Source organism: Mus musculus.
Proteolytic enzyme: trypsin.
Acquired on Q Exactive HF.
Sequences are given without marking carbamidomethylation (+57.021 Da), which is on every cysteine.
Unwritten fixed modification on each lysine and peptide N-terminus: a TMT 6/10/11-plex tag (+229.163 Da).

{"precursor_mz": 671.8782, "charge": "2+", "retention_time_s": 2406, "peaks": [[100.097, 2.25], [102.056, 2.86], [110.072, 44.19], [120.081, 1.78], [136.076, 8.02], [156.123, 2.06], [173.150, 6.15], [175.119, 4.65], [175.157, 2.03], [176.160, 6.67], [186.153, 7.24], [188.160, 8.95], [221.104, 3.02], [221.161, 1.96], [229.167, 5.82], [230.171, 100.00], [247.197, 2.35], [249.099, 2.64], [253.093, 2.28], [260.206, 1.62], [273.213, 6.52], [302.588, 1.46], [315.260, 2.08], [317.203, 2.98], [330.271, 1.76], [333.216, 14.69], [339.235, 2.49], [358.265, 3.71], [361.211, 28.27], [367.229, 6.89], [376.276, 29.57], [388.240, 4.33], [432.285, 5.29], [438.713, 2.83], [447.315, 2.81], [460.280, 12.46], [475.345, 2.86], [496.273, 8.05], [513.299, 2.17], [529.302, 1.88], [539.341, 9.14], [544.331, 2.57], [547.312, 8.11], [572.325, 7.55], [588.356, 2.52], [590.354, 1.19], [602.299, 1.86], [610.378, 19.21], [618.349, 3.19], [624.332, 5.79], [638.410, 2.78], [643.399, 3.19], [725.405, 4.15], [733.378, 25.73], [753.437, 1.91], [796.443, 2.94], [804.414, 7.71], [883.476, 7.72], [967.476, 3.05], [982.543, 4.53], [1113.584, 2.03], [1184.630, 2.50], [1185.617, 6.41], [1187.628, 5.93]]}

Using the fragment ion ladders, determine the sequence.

From precursor m/z 671.8782 and charge 2+, the neutral mass comes to 1341.742 Da.

y series (read from the C-terminus; start 19.018, water plus a proton):
y1 376.276: +357.258 = K(+229.16)
y2 539.341: +163.065 = Y
y3 610.378: +71.037 = A
y4 725.405: +115.027 = D
y5 796.443: +71.038 = A
y6 883.476: +87.033 = S
y7 982.543: +99.067 = V
Remaining mass between the last y ion and MH+: 360.21 = M with the terminal +229.16

Here is the b series, read from the N-terminus and starting from a proton (1.007):
b1 361.211: +360.204 = M with the terminal +229.16
b2 460.280: +99.069 = V
b3 547.312: +87.032 = S
b4 618.349: +71.037 = A
b5 733.378: +115.029 = D
b6 804.414: +71.036 = A
b7 967.476: +163.062 = Y
From: last b ion; to: whole peptide (MH+ - H2O); difference: 357.26 = K(+229.16)

Calculated mass 1341.737 Da; matched peptide MVSADAYK.

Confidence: confident, 99%
Ion assignments: {"y1": 376.276, "y2": 539.341, "y3": 610.378, "y4": 725.405, "y5": 796.443, "y6": 883.476, "y7": 982.543, "b1": 361.211, "b2": 460.280, "b3": 547.312, "b4": 618.349, "b5": 733.378, "b6": 804.414, "b7": 967.476, "y1-H2O": 358.265, "b3-H2O": 529.302, "a1": 333.216, "a2": 432.285, "a4": 590.354, "immonium Y": 136.076, "tag ion": 230.171}